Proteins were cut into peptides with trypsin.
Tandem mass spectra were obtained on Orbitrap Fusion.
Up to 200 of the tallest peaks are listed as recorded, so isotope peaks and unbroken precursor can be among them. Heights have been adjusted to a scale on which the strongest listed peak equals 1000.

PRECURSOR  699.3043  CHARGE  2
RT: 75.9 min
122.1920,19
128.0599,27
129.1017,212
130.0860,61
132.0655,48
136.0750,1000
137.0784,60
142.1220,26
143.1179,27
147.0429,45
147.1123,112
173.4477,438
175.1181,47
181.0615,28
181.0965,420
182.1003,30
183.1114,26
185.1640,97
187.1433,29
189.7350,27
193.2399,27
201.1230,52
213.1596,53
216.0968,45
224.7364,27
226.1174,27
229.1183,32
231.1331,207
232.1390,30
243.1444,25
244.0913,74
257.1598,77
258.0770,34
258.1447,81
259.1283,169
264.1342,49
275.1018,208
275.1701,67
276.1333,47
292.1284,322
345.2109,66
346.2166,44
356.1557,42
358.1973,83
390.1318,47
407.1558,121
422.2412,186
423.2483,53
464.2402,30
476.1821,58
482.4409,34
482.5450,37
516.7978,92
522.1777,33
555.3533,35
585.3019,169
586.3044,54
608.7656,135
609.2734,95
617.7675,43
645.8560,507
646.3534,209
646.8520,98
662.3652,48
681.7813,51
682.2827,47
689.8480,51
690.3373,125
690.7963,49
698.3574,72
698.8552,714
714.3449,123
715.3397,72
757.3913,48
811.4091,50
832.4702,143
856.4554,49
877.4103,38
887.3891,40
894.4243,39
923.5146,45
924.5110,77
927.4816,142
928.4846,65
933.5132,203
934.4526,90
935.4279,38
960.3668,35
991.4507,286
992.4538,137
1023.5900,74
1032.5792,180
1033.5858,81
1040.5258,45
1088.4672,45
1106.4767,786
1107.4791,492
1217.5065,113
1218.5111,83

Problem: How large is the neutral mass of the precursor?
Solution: Evaluating 2 × (m/z − 1.00728) gives 1396.594 Da.

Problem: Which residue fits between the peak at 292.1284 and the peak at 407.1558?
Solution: Measured gap 115.0274 versus residue mass 115.0269: a match to asparagine (N) with deamidation.

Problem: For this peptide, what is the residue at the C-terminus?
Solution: Residue: lysine (K).

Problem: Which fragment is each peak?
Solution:
mz,ion
147.1123,y1 +K
275.1701,y2 +Q
422.2412,y3 +F
585.3019,y4 +Y
714.3449,y5 +E
877.4103,y6 +Y
991.4507,y8 +GG
1106.4767,y9 +N[+0.9840]
617.7675,y10(2+) +Q
292.1284,b2 +YQ
407.1558,b3 +N[+0.9840]
129.1017,y1-18
130.0860,y1-17
257.1598,y2-18
258.1447,y2-17
1088.4672,y9-18
1217.5065,y10-17
608.7656,y10-18(2+)
275.1018,b2-17
390.1318,b3-17
264.1342,a2
690.7963,p-17(2+)
216.0968,int QN[+0.9840]-28
244.0913,int QN[+0.9840]
276.1333,int FQ
136.0750,Imm-Y
137.0784,Imm-Y iso1
423.2483,y3 iso1
586.3044,y4 iso1
992.4538,y8 iso1
1107.4791,y9 iso1
1218.5111,y10-17 iso1

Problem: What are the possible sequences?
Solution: YQN[+0.9840]GGYEYFQK
Match confidence: 0.99

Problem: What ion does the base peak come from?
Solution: At m/z 136.0750: Imm-Y, corresponding to the immonium ion of tyrosine.

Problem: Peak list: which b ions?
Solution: b2 and b3.

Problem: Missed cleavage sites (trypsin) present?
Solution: None were missed.